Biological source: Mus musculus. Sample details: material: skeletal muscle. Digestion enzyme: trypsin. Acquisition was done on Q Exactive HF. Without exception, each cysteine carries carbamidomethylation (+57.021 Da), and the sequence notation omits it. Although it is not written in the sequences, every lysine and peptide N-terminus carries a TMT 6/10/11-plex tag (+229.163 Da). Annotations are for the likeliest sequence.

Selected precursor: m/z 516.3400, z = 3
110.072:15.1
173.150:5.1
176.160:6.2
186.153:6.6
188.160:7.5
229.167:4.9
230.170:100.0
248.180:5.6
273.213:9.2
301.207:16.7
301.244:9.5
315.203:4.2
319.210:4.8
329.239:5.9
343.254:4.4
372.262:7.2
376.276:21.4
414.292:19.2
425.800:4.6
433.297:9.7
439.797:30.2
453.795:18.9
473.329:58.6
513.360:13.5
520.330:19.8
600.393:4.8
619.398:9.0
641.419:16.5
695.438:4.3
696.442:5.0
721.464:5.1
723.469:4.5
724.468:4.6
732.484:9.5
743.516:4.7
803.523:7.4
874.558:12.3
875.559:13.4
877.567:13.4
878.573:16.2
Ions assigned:
- 376.276: y1
- 473.329: y2
- 641.419: y4
- 329.239: b1
- 743.516: b3
- 372.262: b3++
- 453.795: b4++
- 301.244: a1
- 230.170: cleaved tag
Top candidate: VKGYPAPK (prob. 0.99)
Modifications: only the fixed ones; Matched intensity: 45%; Backbone bonds with an ion: 5 of 7; From protein: Obscurin (Obscn, A2AAJ9); Neutral mass: 1545.998 Da; Order not fixed by the main ion series: K2-G3, P5-A6